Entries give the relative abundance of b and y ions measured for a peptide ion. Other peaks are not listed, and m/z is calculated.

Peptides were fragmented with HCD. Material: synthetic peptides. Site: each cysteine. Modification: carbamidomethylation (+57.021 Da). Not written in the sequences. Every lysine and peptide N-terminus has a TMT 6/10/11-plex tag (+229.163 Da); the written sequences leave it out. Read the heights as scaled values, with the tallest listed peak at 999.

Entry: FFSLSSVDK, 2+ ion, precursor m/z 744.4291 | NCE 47
376.28 739 y1
377.24 999 b1
491.30 190 y2
524.31 559 b2
590.37 80 y3
611.34 599 b3
677.40 100 y4
724.42 170 b4
764.44 110 y5
811.46 160 b5
877.52 30 y6
898.49 50 b6
964.55 40 y7
1111.62 10 y8
1112.58 20 b8

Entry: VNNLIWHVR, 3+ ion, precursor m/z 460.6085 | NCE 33
175.12 120 y1
206.13 60 y3++
274.19 80 y2
299.17 90 y4++
329.24 70 b1
355.71 30 y5++
411.25 290 y3
412.25 60 y6++
443.28 240 b2
557.32 999 b3
597.33 879 y4
670.41 390 b4
710.41 270 y5
783.49 80 b5

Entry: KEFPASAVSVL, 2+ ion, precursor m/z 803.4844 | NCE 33
231.17 60 y2
318.20 20 y3
417.27 10 y4
516.32 90 b5++
559.83 260 b6++
587.43 20 b1
595.35 859 b7++
644.89 959 b8++
688.40 999 b9++
716.47 40 b2
737.94 170 b10++
743.43 10 y8
863.54 70 b3
1031.63 20 b5
1118.66 30 b6
1189.70 70 b7
1288.77 50 b8
1375.80 20 b9

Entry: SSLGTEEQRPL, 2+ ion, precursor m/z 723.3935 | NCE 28
229.15 200 y2
317.20 120 b1
385.26 20 y3
404.23 70 b2
513.31 420 y4
517.32 90 b3
574.34 30 b4
609.32 999 b9++
642.36 140 y5
657.85 40 b10++
675.39 60 b5
804.43 190 b6
872.45 30 y7
929.47 80 y8
933.47 310 b7
1042.55 50 y9
1061.53 40 b8
1129.58 60 y10
1217.63 30 b9

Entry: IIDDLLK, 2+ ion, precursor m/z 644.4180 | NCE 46
343.25 749 b1
376.28 639 y1
456.34 170 b2
489.36 270 y2
571.37 340 b3
602.44 260 y3
686.39 999 b4
717.47 130 y4
799.48 160 b5
832.50 80 y5
912.56 40 b6
945.58 70 y6

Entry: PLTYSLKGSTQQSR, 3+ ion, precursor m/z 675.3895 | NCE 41
175.12 999 y1
262.15 60 y2
390.21 30 y3
440.31 130 b2
518.27 50 y4
541.35 160 b3
631.40 40 b7++
659.91 80 b8++
660.88 50 y10++
703.43 80 b9++
704.42 100 b4
742.41 50 y11++
753.95 40 b10++
763.37 180 y7
791.45 90 b5
792.93 130 y12++
817.98 40 b11++
904.53 70 b6
925.52 160 b13++
1120.63 80 y8
1233.71 50 y9
1320.74 80 y10
1483.81 70 y11

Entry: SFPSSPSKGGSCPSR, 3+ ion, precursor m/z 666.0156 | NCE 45
175.12 719 y1
262.15 250 y2
317.20 999 b1
359.20 260 y3
464.27 639 b2
519.23 110 y4
606.27 40 y5
631.33 160 y10++
648.36 160 b4
663.29 80 y6
718.36 90 y12++
720.31 250 y7
735.39 160 b5
766.89 160 y13++
911.46 40 b14++
1261.65 90 y10
1435.72 40 y12
1532.77 40 y13